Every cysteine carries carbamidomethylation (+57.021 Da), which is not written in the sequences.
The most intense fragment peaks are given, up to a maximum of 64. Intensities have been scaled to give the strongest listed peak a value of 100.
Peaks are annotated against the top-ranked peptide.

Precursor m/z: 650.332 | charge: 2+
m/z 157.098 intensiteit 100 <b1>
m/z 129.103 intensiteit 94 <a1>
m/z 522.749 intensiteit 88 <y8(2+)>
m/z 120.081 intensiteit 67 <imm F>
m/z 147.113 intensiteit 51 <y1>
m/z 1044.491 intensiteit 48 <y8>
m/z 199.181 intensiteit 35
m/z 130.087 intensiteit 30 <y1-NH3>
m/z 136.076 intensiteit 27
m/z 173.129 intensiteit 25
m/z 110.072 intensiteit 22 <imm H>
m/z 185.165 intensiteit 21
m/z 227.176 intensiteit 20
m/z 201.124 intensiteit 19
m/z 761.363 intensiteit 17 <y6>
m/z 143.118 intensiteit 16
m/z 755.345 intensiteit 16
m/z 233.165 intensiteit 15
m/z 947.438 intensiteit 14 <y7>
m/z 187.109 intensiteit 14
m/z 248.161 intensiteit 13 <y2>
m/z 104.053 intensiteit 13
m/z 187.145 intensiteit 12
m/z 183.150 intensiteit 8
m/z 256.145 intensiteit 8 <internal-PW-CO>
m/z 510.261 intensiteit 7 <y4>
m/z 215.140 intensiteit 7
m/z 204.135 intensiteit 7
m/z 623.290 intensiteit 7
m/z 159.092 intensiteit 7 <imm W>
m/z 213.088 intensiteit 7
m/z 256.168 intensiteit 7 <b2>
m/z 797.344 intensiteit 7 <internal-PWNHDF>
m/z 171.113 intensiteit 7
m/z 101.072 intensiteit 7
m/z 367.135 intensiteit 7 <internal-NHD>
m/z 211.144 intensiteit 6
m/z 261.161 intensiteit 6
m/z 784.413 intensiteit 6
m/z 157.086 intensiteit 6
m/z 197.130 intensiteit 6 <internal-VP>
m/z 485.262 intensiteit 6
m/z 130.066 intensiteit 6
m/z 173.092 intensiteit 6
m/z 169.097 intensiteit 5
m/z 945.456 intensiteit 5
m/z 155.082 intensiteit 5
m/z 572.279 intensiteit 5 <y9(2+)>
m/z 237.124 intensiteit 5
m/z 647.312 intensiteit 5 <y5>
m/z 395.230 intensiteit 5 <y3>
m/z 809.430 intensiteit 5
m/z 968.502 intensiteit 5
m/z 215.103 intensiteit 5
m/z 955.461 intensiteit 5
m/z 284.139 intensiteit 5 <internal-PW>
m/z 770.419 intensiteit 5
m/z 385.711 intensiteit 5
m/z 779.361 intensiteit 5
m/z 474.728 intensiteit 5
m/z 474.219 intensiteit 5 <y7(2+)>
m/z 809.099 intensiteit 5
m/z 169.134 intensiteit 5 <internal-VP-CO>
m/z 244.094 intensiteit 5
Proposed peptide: (+43.01)-LVPWNHDFTK, 99%
Monoisotopic mass: 1298.6408 Da; Explained intensity: 61%; Bond coverage: 9 of 9; Precursor neutral mass: 1298.649 Da

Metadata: The origin of the sample is Homo sapiens. Fragmentation by HCD.